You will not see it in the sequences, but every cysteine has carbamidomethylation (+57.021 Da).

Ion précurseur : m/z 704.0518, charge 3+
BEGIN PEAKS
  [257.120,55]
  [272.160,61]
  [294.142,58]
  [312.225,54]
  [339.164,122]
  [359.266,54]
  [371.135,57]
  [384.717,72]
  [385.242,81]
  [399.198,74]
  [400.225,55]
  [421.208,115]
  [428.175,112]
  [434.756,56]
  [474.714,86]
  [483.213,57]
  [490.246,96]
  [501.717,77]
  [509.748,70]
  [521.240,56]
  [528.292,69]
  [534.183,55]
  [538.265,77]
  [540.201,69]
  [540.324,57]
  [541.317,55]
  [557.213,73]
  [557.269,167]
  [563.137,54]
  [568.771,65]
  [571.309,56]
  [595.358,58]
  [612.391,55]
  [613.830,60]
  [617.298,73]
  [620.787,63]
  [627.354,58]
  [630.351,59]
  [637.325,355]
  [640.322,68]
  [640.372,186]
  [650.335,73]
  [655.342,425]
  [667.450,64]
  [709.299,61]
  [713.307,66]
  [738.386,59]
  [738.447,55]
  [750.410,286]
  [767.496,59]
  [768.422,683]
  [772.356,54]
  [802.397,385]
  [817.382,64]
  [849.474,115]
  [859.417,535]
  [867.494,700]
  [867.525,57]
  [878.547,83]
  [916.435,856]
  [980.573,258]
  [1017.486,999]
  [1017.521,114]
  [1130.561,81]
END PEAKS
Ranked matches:
* EGIQQVLVLITGGPSQDEVK, 90%
Modifications: none
Chemical formula: C92H156N24O32
Theoretical neutral mass: 2109.1317 Da
Neutral mass: 2109.134 Da
Residues the ladder does not order: E1-V6, P14-Q16, D17-K20
Peak annotations:
BEGIN PEAKS
  [257.120,55] ?
  [272.160,61] a3
  [294.142,58] ?
  [312.225,54] ?
  [339.164,122] ?
  [359.266,54] ?
  [371.135,57] ?
  [384.717,72] ?
  [385.242,81] LITG internal
  [399.198,74] ?
  [400.225,55] ?
  [421.208,115] y8-H2O^2+
  [428.175,112] PSQD internal
  [434.756,56] ?
  [474.714,86] ?
  [483.213,57] ?
  [490.246,96] y4
  [501.717,77] ?
  [509.748,70] ?
  [521.240,56] ?
  [528.292,69] ?
  [534.183,55] ?
  [538.265,77] b5-H2O
  [540.201,69] ?
  [540.324,57] ?
  [541.317,55] ?
  [557.213,73] ?
  [557.269,167] y11-NH3^2+
  [563.137,54] ?
  [568.771,65] ?
  [571.309,56] ?
  [595.358,58] ?
  [612.391,55] ?
  [613.830,60] ?
  [617.298,73] ?
  [620.787,63] ?
  [627.354,58] ?
  [630.351,59] ?
  [637.325,355] b6-H2O
  [640.322,68] ?
  [640.372,186] ?
  [650.335,73] ?
  [655.342,425] b6
  [667.450,64] ?
  [709.299,61] ?
  [713.307,66] ?
  [738.386,59] ?
  [738.447,55] ?
  [750.410,286] b7-H2O
  [767.496,59] ?
  [768.422,683] b7
  [772.356,54] ?
  [802.397,385] y7
  [817.382,64] ?
  [849.474,115] b8-H2O
  [859.417,535] y8
  [867.494,700] b8
  [867.525,57] ?
  [878.547,83] ?
  [916.435,856] y9
  [980.573,258] b9
  [1017.486,999] y10
  [1017.521,114] ?
  [1130.561,81] y11
END PEAKS

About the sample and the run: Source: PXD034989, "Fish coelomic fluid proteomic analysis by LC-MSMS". The protease used was trypsin. Acquisition instrument: timsTOF Pro.